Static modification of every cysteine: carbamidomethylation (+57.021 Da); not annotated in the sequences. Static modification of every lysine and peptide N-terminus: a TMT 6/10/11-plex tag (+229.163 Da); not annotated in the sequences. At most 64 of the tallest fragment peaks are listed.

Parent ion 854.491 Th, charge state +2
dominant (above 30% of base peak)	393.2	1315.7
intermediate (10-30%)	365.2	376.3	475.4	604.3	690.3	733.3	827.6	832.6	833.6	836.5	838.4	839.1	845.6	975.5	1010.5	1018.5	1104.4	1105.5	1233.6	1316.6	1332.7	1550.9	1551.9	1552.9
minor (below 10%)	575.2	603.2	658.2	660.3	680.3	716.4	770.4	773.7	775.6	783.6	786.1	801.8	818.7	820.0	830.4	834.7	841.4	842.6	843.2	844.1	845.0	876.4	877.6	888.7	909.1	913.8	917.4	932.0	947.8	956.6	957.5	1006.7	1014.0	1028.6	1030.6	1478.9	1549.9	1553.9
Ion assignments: 376.3 [y1+], 475.4 [y2+], 604.3 [y3+], 733.3 [y4+], 832.6 [y5+], 1018.5 [y6+], 1105.5 [y7+], 1315.7 [y9+], 393.2 [b1+], 603.2 [b3+], 690.3 [b4+], 876.4 [b5+], 975.5 [b6+], 1233.6 [b8+], 1332.7 [b9+], 716.4 [y4-NH3+], 957.5 [b6-H2O+], 365.2 [a1+], 575.2 [a3+], 845.6 [precursor-H2O++], 833.6 [y5+ isotope], 1316.6 [y9+ isotope]
Best hit: YPLSWVEEVK (prob. 0.99)
Elemental formula: C76[13C]8H128N14[15N]2O21 | Calculated mass: 1706.9649 Da | Bond coverage: 8 of 9 | Protein: Molybdenum cofactor sulfurase (Mocos, Q14CH1) | Observed mass: 1706.967 Da | Stretches of unproven order: P2-L3

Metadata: The sample comes from Mus musculus. Digest: trypsin. Spectra were recorded on Orbitrap Fusion Lumos using CID fragmentation. Fragment m/z values are accurate only to about 0.5.